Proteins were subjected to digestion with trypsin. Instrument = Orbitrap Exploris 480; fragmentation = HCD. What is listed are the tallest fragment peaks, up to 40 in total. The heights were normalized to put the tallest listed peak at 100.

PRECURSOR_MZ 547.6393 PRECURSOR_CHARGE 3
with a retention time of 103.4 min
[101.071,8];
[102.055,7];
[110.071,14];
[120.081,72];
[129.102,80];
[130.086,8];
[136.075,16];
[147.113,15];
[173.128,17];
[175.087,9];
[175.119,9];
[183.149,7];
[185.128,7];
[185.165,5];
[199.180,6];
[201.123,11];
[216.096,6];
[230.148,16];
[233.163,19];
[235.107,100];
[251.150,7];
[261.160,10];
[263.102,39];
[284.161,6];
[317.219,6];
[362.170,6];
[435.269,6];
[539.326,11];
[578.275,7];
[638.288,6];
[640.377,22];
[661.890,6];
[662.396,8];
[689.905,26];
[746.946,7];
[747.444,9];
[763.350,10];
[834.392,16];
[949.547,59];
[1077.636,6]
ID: DFVTTKPFQFLGIK 90%
Mods: none
Explained intensity: 75%
Backbone bonds with an ion: 6 of 13
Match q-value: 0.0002
Neutral mass: 1639.896 Da
Identified fragments: {"235.107": "a2", "129.102": "y1-18", "120.081": "Imm-F", "949.547": "y8", "263.102": "b2", "689.905": "y12(2+)", "640.377": "y11(2+)", "233.163": "internal FL-28", "173.128": "internal VT-28", "230.148": "internal TK", "147.113": "y1", "539.326": "y9(2+)", "201.123": "internal VT", "261.160": "internal FL", "101.071": "Imm-Q", "130.086": "y1-17", "317.219": "y3", "1077.636": "y9", "362.170": "b3"}